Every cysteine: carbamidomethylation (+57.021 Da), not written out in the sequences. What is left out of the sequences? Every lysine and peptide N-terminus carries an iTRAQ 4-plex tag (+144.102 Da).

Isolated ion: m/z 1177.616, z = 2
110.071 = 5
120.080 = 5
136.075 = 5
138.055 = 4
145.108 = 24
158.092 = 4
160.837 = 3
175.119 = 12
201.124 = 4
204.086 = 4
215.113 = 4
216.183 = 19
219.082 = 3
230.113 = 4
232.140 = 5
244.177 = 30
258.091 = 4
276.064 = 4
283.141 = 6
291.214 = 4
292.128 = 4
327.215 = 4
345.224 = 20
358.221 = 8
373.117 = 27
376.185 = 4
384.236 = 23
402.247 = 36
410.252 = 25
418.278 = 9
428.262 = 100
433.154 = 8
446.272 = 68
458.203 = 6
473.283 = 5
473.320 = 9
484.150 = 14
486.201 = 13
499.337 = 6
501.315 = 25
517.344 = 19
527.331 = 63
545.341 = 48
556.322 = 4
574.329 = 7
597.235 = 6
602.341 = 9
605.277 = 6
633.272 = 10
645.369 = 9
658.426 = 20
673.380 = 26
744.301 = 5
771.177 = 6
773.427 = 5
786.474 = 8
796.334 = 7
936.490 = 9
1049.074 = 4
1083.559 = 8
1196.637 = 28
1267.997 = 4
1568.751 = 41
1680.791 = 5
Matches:
  VTTVLQPCDLFYQATQLGR | 99%
Elemental formula: C102[13C]3H168N27[15N]O31S; Matched intensity: 72%; Bond coverage: 15 of 18; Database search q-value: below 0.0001; Taxon: Mus musculus; Order taken from the database: P7-D9, Q16-L17
Peak assignments:
110.071 = 5 = n/a
120.080 = 5 = imm. F
136.075 = 5 = imm. Y
138.055 = 4 = n/a
145.108 = 24 = cleaved tag
158.092 = 4 = y1-17
160.837 = 3 = n/a
175.119 = 12 = y1
201.124 = 4 = TV internal
204.086 = 4 = n/a
215.113 = 4 = y2-17
216.183 = 19 = a1
219.082 = 3 = n/a
230.113 = 4 = TQ internal
232.140 = 5 = y2
244.177 = 30 = b1
258.091 = 4 = PC internal
276.064 = 4 = CD internal
283.141 = 6 = n/a
291.214 = 4 = n/a
292.128 = 4 = YQ internal
327.215 = 4 = b2-18
345.224 = 20 = b2
358.221 = 8 = n/a
373.117 = 27 = PCD internal
376.185 = 4 = DLF internal
384.236 = 23 = n/a
402.247 = 36 = n/a
410.252 = 25 = n/a
418.278 = 9 = a3
428.262 = 100 = b3-18
433.154 = 8 = n/a
446.272 = 68 = b3
458.203 = 6 = n/a
473.283 = 5 = y4
473.320 = 9 = n/a
484.150 = 14 = n/a
486.201 = 13 = PCDL internal
499.337 = 6 = n/a
501.315 = 25 = n/a
517.344 = 19 = a4
527.331 = 63 = b4-18
545.341 = 48 = b4
556.322 = 4 = y5-18
574.329 = 7 = y5
597.235 = 6 = n/a
602.341 = 9 = n/a
605.277 = 6 = n/a
633.272 = 10 = PCDLF internal
645.369 = 9 = y6
658.426 = 20 = b5
673.380 = 26 = n/a
744.301 = 5 = n/a
771.177 = 6 = n/a
773.427 = 5 = y7
786.474 = 8 = b6
796.334 = 7 = PCDLFY internal
936.490 = 9 = y8
1049.074 = 4 = n/a
1083.559 = 8 = y9
1196.637 = 28 = y10
1267.997 = 4 = n/a
1568.751 = 41 = y13
1680.791 = 5 = n/a

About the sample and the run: Species: Mus musculus. Experimental condition: material: sperm; itraq mix: Cmtm4 knockout and wild type. Proteins were cut into peptides with trypsin. Instrument of acquisition: Q Exactive.